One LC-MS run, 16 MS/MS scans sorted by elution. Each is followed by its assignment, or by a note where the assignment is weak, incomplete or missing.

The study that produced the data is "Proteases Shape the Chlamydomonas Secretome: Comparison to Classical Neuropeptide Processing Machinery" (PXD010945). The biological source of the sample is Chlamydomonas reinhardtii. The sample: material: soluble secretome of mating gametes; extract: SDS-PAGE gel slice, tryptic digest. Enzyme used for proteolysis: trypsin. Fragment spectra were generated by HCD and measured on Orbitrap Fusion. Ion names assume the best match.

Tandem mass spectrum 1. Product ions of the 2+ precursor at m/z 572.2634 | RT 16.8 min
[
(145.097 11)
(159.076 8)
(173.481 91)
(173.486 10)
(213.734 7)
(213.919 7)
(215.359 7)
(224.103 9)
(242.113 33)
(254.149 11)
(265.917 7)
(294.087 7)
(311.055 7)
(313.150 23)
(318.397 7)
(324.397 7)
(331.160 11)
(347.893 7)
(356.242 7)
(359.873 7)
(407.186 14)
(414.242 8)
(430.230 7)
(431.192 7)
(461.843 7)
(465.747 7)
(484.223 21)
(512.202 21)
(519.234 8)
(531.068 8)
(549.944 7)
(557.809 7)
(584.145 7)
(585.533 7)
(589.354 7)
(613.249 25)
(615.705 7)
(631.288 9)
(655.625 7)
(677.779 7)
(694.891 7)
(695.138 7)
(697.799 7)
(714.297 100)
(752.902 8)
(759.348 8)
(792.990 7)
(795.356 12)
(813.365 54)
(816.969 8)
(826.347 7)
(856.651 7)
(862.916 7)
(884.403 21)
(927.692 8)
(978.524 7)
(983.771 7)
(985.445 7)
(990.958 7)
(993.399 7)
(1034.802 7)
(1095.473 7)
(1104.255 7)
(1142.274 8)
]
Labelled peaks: y4 = 512.202, y5 +T = 613.249, y6 +T = 714.297, y7 +V = 813.365, y7 2+ = 407.186, y8 +A = 884.403, y9 +T = 985.445, b2 +AS = 159.076, b4 +TA = 331.160, b5 +V = 430.230, y7-H2O = 795.356, y9-H2O 2+ = 484.223, b3-H2O = 242.113, b4-H2O = 313.150
Candidate peptides:
1. ASTAVTTDM[Dioxidation]SK (90%)

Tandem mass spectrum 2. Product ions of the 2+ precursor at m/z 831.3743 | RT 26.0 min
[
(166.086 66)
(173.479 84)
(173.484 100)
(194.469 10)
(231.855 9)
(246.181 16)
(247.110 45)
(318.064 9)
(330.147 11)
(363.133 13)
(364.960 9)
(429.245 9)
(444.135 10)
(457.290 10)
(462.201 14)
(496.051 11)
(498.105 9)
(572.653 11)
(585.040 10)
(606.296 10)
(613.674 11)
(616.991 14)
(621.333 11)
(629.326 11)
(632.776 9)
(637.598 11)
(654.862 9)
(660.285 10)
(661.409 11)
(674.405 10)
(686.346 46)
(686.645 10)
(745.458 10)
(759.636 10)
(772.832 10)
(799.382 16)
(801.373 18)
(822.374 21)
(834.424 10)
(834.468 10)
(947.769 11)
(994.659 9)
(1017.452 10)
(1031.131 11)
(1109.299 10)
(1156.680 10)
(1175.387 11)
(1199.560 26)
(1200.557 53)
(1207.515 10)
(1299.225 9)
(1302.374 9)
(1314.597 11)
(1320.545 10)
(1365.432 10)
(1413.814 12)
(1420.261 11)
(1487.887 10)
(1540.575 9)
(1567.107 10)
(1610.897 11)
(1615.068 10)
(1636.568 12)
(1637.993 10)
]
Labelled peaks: y2 +VK = 246.181, y6 = 629.326, y7 +G = 686.346, y8 +N[Deamidated] = 801.373, y12 = 1200.557, y13 +N = 1314.597, b2 +VM[Oxidation] = 247.110, b4 +TN = 462.201, y15-H2O 2+ = 772.832, b3-H2O = 330.147, parent-H2O 2+ = 822.374, internal M[Oxidation]TN = 363.133
Candidate peptides:
1. VM[Oxidation]TNPSNTN[Deamidated]GPNGDVK (90%)

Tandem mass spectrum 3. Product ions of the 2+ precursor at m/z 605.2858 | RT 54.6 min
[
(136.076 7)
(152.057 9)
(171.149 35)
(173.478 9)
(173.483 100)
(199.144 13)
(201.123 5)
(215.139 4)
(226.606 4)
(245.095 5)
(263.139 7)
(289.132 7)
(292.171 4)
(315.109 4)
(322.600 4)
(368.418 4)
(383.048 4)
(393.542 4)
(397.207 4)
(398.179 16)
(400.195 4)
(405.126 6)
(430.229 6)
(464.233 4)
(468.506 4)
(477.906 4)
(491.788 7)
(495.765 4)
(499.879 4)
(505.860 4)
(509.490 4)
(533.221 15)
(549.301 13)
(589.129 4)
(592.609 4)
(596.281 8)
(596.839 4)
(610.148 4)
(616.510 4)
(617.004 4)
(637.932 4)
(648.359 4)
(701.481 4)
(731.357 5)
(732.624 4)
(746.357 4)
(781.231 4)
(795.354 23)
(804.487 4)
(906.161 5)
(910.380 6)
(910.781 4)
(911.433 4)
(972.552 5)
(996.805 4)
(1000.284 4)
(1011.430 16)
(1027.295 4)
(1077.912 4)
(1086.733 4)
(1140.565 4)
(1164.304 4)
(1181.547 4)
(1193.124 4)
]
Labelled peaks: y2 +PF = 263.139, y6 = 795.354, y6 2+ = 398.179, y7 +D = 910.380, y8 +T = 1011.430, b2 +VV = 199.144, y6-CH4SO = 731.357, b4-H2O = 397.207, a2 = 171.149, parent-H2O 2+ = 596.281, internal PM[Oxidation]C[Carbamidomethyl] = 405.126, internal PM[Oxidation]C[Carbamidomethyl]K = 533.221
Candidate peptides:
1. VVTDPM[Oxidation]C[Carbamidomethyl]KPF (70%)
2. anything else (30%)

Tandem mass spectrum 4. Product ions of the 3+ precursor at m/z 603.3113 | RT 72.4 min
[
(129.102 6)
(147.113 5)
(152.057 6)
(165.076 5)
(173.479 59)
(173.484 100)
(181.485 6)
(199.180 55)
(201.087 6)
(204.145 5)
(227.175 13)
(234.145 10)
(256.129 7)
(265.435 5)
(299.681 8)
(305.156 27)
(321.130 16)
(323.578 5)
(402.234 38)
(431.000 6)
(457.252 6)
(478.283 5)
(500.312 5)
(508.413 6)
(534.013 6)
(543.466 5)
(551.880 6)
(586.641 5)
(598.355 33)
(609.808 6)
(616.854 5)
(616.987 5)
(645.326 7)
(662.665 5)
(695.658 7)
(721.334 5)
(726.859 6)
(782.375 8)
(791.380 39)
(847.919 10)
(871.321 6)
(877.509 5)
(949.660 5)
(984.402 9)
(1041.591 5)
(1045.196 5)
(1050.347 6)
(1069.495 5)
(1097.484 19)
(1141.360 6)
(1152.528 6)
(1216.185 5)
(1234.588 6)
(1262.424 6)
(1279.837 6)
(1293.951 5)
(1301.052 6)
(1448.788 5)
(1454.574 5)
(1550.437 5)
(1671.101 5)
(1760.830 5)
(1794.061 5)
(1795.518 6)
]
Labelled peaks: y1 +K = 147.113, y2 +S = 234.145, y4 +PA = 402.234, y6 +PV = 598.355, y6 2+ = 299.681, y11 2+ = 609.808, y12 2+ +A = 645.326, y13 2+ +Y = 726.859, y14 2+ +E = 791.380, y15 2+ +I = 847.919, b2 +LI = 227.175, b9 = 1097.484, y1-H2O = 129.102, y14-H2O 2+ = 782.375, a2 = 199.180, a9 = 1069.495, internal PAS = 256.129
Candidate peptides:
1. LIEYAEQNNIPVPASK + a sodium ion in place of a proton (+21.982 Da) (site open) (90%)

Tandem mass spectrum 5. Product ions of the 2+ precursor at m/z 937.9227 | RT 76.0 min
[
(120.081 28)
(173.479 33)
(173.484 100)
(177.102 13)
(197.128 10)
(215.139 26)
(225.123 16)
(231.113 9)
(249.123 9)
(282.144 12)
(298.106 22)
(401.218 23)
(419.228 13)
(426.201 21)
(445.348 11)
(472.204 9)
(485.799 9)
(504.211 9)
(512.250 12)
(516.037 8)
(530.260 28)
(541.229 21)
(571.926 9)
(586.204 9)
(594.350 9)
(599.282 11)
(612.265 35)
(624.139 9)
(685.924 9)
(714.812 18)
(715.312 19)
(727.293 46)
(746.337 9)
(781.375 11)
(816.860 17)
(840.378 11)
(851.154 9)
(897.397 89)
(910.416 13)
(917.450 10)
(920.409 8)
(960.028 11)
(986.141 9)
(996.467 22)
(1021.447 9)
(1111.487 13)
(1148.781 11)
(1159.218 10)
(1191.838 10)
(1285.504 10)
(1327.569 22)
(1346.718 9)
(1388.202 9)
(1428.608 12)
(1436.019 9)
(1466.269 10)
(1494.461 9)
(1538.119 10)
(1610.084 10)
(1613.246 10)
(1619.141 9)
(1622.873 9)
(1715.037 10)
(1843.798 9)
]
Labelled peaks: y2 +C[Trioxidation]K = 298.106, y3 +K = 426.201, y4 +D = 541.229, y5 +A = 612.265, y6 +D = 727.293, y7 +L = 840.378, y8 +G = 897.397, y9 +V = 996.467, y10 +D = 1111.487, y12 +SE = 1327.569, y13 +T = 1428.608, y13 2+ = 714.812, y15 2+ +GF = 816.860, b2-H2O = 225.123, b3-H2O = 282.144, b5-H2O = 530.260, b7-H2O = 746.337, a2 = 215.139, internal FT-H2O = 231.113, internal FT = 249.123, internal IGFT = 419.228, F immonium = 120.081, y13 2+ 13C = 715.312
Candidate peptides:
1. EIGFTSEDVGLDADKC[Trioxidation]K (90%)

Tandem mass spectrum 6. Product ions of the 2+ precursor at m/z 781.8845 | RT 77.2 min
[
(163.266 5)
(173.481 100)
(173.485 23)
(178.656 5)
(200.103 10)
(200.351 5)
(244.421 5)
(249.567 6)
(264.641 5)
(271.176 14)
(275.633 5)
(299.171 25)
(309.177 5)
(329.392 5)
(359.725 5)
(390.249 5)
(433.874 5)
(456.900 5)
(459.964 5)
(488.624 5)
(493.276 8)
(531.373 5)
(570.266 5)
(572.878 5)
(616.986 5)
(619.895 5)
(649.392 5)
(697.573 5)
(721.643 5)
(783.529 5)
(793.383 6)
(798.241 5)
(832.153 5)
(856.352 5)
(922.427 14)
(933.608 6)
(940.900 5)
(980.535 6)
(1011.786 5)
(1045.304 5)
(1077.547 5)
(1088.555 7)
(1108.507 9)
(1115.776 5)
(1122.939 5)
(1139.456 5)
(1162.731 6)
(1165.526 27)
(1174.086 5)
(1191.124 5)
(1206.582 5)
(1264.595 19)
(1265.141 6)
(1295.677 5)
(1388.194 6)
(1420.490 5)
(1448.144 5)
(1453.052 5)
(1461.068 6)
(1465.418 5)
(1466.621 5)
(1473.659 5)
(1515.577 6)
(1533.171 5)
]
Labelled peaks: y5 = 493.276, y8 +QGN[Deamidated] = 793.383, y9 +E = 922.427, y10 +W = 1108.507, y11 +G = 1165.526, y12 +V = 1264.595, b3 +GAA = 200.103, b4 +V = 299.171, a4 = 271.176
Candidate peptides:
1. GAAVVGWEQGN[Deamidated]GAAFK (85%)
2. GAAVVGWEQ[Deamidated]GNGAAFK (5%)
Same sequence; the site is what is uncertain.

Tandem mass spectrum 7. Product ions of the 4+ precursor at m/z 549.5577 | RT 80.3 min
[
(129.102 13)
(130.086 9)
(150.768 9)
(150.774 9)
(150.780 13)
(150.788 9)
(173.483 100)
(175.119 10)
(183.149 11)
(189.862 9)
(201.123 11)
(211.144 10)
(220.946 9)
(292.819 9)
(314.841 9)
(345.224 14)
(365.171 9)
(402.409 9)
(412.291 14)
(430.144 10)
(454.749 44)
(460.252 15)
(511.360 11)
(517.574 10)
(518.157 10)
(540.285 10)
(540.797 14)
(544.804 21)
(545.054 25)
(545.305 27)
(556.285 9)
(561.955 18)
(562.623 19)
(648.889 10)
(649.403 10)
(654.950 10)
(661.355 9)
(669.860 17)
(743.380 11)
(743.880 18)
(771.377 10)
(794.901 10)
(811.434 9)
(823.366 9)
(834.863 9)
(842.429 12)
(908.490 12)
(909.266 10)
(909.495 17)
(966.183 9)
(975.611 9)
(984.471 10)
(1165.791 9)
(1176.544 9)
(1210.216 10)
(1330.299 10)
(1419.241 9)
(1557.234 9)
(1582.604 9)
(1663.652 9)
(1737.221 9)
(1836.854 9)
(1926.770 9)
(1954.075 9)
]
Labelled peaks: y12 2+ = 669.860, y13 2+ +M[Oxidation] = 743.380, y15 2+ +PT = 842.429, y15 3+ = 561.955, b4 = 412.291, b5 +V = 511.360, y1-H2O = 129.102, y1-NH3 = 130.086, b2-NH3 = 211.144, parent-H2O 4+ = 544.804, parent-NH3 4+ = 545.054, parent-NH3 4+ 13C = 545.305, y13 2+ 13C = 743.880
Candidate peptides:
1. KVALVPTM[Oxidation]GYLHDGHLSLVK at M+1 (60%)
2. anything else (40%)

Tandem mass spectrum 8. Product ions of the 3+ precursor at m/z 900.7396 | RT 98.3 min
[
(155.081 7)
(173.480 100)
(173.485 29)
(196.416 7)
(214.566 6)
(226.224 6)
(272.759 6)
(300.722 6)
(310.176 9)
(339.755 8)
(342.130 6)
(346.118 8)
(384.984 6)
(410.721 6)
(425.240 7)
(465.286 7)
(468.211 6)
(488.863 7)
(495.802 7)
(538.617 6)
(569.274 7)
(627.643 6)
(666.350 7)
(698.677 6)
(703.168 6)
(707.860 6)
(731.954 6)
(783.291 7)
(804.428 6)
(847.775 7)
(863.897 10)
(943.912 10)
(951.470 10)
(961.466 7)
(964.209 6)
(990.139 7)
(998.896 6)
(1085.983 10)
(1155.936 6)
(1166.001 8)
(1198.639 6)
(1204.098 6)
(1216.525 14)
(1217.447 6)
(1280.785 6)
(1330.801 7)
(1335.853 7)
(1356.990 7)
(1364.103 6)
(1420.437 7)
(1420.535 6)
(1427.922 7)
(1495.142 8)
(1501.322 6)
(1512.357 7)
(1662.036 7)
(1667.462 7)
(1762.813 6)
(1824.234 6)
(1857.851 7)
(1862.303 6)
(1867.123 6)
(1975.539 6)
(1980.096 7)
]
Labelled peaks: y2 +YK = 310.176, y8 = 951.470, y9 2+ +W = 569.274, y14 2+ = 863.897, y15 2+ +C[Carbamidomethyl] = 943.912, y18 2+ +GQV = 1085.983, y19 2+ +C[Carbamidomethyl] = 1166.001, y20 2+ +T = 1216.525, b2 +GP = 155.081
Candidate peptides:
1. GPITC[Carbamidomethyl]GQVC[Carbamidomethyl]PEDFTWHYNGGIYK at M+1 (90%)

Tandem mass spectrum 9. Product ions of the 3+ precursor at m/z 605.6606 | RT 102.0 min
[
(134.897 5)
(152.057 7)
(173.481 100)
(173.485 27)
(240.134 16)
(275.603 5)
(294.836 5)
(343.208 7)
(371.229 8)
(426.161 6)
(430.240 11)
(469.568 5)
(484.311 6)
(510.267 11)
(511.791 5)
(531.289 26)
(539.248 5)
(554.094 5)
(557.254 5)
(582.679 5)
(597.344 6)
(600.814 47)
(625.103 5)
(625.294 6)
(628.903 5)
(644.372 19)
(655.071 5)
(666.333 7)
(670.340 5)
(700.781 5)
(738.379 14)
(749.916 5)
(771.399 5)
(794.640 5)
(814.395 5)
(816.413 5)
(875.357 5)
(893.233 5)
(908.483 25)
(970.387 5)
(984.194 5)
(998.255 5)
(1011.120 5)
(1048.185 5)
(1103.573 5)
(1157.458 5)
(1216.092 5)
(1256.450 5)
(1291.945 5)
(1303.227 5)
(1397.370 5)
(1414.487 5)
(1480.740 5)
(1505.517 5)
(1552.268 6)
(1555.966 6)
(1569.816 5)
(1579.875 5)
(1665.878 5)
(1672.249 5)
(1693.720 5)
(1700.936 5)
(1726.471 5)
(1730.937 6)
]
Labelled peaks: y3 +APR = 343.208, y4 +S = 430.240, y5 +T = 531.289, y6 +I = 644.372, y11 = 1103.573, y12 2+ +P = 600.814, y13 2+ +M = 666.333, b4 = 371.229, b5 +L = 484.311, b3-H2O = 240.134, b6-H2O = 597.344, internal PN[Deamidated]GSSI = 557.254
Candidate peptides:
1. GTVLLMPN[Deamidated]GSSIITSAPR (85%)
2. anything else (15%)

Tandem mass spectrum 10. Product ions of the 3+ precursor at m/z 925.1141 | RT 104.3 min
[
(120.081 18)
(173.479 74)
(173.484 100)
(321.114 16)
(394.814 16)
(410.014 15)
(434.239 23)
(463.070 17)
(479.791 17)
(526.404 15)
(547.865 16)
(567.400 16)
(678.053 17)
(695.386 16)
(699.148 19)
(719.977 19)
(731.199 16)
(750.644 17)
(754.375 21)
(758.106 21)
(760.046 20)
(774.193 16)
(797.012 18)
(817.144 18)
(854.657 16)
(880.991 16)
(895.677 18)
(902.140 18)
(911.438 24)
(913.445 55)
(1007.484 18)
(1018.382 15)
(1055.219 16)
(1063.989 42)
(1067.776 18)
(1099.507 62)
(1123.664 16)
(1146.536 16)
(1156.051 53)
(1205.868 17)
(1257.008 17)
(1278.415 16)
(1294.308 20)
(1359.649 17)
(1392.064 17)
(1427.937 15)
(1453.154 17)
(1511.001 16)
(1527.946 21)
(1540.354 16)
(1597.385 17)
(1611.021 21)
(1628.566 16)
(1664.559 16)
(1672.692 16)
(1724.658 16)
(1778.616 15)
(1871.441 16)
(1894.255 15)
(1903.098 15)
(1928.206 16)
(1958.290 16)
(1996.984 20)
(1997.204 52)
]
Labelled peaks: y15 2+ = 913.445, y18 2+ +DAD = 1063.989, y19 2+ +A = 1099.507, y20 2+ +L = 1156.051, y8-NH3 = 911.438, F immonium = 120.081
Candidate peptides:
1. SGFGLLADADPLWTEDRETQGHQTK at M+1 (60%)
2. anything else (40%)

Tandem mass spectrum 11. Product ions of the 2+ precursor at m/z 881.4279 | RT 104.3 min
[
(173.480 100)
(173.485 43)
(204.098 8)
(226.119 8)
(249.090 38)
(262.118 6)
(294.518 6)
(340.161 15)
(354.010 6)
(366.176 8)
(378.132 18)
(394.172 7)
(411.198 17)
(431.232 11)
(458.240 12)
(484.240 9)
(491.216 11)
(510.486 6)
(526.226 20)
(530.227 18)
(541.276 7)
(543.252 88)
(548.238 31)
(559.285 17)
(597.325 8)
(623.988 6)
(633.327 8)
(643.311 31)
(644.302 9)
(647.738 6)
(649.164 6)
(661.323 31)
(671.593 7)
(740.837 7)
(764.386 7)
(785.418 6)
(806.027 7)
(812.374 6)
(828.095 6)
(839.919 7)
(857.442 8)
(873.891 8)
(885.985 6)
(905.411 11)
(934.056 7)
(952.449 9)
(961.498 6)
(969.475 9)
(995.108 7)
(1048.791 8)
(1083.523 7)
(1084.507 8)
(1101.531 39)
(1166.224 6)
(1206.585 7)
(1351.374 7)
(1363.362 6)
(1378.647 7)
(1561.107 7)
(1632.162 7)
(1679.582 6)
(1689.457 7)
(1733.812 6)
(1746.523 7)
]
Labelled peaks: y2 +AN = 204.098, y6 = 543.252, y7 +T = 644.302, y9 +FN = 905.411, y11 +PV = 1101.531, b2 +M[Oxidation]T = 249.090, b3 +E = 378.132, b4 +L = 491.216, b5 +G = 548.238, b6 +I = 661.323, b8 +PV = 857.442, y6-NH3 = 526.226, y11-H2O = 1083.523, y11-NH3 = 1084.507, b5-CH4SO = 484.240, b5-H2O = 530.227, b6-CH4SO = 597.325, b6-H2O = 643.311, a6 = 633.327, internal PGA = 226.119, internal FN = 262.118, internal PGAN = 340.161, internal PGANA = 411.198, internal PVFN = 458.240, internal PVFNT = 559.285
Candidate peptides:
1. M[Oxidation]TELGIPVFNTPGANAN (99%)

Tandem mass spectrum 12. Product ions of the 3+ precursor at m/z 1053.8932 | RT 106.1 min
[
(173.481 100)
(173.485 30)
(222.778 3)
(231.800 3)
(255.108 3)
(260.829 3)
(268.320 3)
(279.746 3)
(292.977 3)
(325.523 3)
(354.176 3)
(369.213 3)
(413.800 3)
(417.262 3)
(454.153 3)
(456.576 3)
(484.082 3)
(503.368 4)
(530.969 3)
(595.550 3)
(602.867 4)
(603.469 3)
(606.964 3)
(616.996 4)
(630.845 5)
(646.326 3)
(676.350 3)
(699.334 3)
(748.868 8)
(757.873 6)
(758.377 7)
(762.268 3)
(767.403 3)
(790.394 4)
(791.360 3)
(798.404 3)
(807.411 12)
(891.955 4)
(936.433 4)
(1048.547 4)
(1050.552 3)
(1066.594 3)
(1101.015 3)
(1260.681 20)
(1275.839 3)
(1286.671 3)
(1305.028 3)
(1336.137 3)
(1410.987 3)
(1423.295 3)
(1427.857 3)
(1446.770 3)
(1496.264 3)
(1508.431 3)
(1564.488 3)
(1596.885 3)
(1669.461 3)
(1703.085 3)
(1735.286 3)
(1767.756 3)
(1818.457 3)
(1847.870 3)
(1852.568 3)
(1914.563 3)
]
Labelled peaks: y6 = 676.350, y7 +N = 790.394, y9 +FI = 1050.552, y11 +PL = 1260.681, y11 2+ = 630.845, y13 +SV = 1446.770, b17 2+ = 757.873, b18 2+ +V = 807.411, b3-H2O = 255.108, b4-H2O = 354.176, b17-H2O 2+ = 748.868, b18-H2O 2+ = 798.404, b20-NH3 2+ = 891.955, internal PATV = 369.213, b17 2+ 13C = 758.377
Candidate peptides:
1. GNTVSGGSKPATVETGAVVSVPLFINEGETIK at M+1 (60%)
2. anything else (40%)

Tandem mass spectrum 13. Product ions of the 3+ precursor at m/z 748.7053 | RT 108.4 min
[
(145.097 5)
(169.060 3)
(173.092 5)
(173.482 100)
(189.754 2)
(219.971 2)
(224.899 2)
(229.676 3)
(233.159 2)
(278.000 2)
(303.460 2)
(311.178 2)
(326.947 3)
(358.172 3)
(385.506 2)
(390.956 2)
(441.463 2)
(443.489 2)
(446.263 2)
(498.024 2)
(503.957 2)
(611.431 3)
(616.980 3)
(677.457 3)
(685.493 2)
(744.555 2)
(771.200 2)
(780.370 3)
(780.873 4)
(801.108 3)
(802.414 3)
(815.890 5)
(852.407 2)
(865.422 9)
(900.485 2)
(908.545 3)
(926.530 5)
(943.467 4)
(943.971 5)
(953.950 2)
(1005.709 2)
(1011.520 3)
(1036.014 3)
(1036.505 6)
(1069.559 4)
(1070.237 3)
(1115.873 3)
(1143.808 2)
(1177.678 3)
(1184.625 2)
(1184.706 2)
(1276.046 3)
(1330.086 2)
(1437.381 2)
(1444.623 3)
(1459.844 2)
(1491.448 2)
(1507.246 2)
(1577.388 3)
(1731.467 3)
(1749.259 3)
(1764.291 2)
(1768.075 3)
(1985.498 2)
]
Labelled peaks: y9 = 1069.559, y13 2+ = 780.370, y14 2+ +A = 815.890, y15 2+ +V = 865.422, y17 2+ +GV = 943.467, y19 2+ +GQ = 1036.014, b2 +TA = 173.092, b4 +GQ = 358.172, a2 = 145.097, y13 2+ 13C = 780.873, y17 2+ 13C = 943.971
Candidate peptides:
1. TAGQGVVATEEMLHAVMAHYK at M+1 (90%)

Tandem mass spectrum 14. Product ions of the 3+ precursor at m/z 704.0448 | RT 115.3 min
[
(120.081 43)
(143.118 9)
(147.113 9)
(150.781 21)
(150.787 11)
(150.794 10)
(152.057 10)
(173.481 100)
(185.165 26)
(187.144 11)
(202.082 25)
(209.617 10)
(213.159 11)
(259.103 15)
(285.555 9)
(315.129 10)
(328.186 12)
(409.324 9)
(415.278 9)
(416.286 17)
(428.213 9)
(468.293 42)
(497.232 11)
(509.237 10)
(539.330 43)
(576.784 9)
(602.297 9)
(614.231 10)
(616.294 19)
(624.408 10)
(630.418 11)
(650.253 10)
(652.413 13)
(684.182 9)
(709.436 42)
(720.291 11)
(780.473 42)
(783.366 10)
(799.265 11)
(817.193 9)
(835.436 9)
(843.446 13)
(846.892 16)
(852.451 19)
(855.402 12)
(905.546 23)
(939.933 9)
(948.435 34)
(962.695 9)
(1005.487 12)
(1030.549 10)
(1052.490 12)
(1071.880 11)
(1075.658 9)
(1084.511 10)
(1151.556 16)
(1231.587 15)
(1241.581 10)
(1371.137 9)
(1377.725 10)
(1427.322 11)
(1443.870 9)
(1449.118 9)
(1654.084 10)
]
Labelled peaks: y4 = 468.293, y5 +A = 539.330, y6 +L = 652.413, y7 +G = 709.436, y8 +A = 780.473, b10 = 1084.511, b11 +F = 1231.587, a2 = 187.144, F immonium = 120.081
Candidate peptides:
1. TLGLDQTPEEFVAGLAPPVR (90%)

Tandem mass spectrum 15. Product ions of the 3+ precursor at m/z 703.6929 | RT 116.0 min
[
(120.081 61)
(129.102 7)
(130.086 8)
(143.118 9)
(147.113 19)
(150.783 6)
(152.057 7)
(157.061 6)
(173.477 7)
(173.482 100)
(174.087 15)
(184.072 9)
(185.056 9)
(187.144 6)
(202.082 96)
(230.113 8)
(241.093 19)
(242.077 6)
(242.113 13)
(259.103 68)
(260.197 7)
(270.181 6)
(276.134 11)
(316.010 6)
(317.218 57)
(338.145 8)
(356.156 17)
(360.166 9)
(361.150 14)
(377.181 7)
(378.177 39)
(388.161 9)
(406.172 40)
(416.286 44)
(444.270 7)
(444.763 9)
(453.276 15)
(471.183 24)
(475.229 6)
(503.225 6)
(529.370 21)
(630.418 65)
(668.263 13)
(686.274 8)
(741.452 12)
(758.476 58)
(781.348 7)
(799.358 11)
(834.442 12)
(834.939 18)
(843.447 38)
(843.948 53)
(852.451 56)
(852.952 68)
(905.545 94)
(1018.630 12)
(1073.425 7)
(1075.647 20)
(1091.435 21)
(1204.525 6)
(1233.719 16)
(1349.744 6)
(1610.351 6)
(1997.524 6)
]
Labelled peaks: y1 +K = 147.113, y2 +L = 260.197, y3 +G = 317.218, y4 +V = 416.286, y5 +I = 529.370, y6 +T = 630.418, y7 +Q = 758.476, y8 +F = 905.545, y8 2+ = 453.276, y9 +L = 1018.630, y10 +G = 1075.647, y12 +GT = 1233.719, y17 2+ = 852.451, b2 +NS = 202.082, b3 +G = 259.103, b4 +F = 406.172, b5 +P = 503.225, b12 = 1091.435, b13 +L = 1204.525, y1-H2O = 129.102, y1-NH3 = 130.086, y7-NH3 = 741.452, y8-H2O 2+ = 444.270, y8-NH3 2+ = 444.763, y17-H2O 2+ = 843.447, b2-H2O = 184.072, b2-NH3 = 185.056, b3-H2O = 241.093, b3-NH3 = 242.077, b4-H2O = 388.161, b12-H2O = 1073.425, a2 = 174.087, a4 = 378.177, a5 = 475.229, internal QT = 230.113, internal PGS = 242.113, internal IVG = 270.181, internal FQ = 276.134, internal PGSN = 356.156, internal FQT = 377.181, internal PGSNN[Deamidated] = 471.183, F immonium = 120.081, y17-H2O 2+ 13C = 843.948, y17 2+ 13C = 852.952
Candidate peptides:
1. NSGFPGSNN[Deamidated]GTGLFQTIVGLK (80%)
2. NSGFPGSN[Deamidated]NGTGLFQTIVGLK (15%)
Same sequence; the site is what is uncertain.

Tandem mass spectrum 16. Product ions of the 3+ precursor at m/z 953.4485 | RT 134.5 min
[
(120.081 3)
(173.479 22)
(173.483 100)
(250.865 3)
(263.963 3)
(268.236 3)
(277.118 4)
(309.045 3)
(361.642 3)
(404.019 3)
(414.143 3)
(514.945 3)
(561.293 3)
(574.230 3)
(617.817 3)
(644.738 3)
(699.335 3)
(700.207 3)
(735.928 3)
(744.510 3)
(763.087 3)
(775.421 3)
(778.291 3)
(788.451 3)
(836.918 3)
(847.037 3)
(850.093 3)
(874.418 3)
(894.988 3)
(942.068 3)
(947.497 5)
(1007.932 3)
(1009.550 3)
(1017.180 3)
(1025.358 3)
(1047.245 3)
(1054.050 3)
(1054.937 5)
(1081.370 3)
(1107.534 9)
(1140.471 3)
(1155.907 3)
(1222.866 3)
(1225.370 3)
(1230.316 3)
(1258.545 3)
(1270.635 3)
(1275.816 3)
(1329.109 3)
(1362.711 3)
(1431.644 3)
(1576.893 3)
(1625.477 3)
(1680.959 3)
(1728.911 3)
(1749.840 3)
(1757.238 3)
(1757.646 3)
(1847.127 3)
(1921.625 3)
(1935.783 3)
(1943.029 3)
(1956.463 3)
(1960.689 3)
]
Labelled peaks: y7 = 775.421, y9 +TA = 947.497, y10 +C[Carbamidomethyl] = 1107.534, F immonium = 120.081
Candidate peptides:
1. VDIDGTQSMQDVFEAIC[Carbamidomethyl]TALDETVAK at M+2 (60%)
2. anything else (40%)